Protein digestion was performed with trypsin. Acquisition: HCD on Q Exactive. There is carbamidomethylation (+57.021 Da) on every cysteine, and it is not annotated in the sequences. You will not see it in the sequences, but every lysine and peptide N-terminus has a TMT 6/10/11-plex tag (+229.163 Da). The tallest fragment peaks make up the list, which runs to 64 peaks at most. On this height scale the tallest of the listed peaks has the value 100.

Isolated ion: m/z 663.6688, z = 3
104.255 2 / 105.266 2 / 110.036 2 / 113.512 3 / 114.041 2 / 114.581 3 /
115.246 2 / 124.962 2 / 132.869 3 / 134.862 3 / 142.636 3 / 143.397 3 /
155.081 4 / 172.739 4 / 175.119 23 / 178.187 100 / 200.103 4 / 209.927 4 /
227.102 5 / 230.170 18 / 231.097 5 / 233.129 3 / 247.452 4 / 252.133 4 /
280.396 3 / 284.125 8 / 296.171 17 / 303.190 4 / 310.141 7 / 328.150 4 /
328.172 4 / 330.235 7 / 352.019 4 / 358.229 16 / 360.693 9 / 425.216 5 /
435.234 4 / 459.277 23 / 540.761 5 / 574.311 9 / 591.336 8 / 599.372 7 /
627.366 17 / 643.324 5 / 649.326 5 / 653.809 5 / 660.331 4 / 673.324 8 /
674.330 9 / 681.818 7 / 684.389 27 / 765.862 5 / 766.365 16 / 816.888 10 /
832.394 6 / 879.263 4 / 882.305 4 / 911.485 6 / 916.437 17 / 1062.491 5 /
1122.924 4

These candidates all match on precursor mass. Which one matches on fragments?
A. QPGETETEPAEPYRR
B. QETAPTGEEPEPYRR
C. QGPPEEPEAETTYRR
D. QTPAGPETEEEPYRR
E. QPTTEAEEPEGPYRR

Answer: D
The b and y ion matches total 5 for A, 5 for B, 2 for C, 11 for D and 4 for E.

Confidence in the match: secure
Fragment annotation:
- y_1+, 175.12
- cleaved tag, 230.17
- internal GPE, 284.13
- y_4++, 296.17
- internal PET-H2O, 310.14
- internal PET, 328.15
- a_1+, 330.24
- b_1+, 358.23
- y_5++, 360.69
- y_6++, 425.22
- b_2+, 459.28
- y_4-NH3+, 574.31
- y_4+, 591.34
- a_4+, 599.37
- b_4+, 627.37
- y_11++, 681.82
- b_5+, 684.39
- y_13++, 765.86
- y_6-NH3+, 832.39
- y_8-NH3+, 1062.49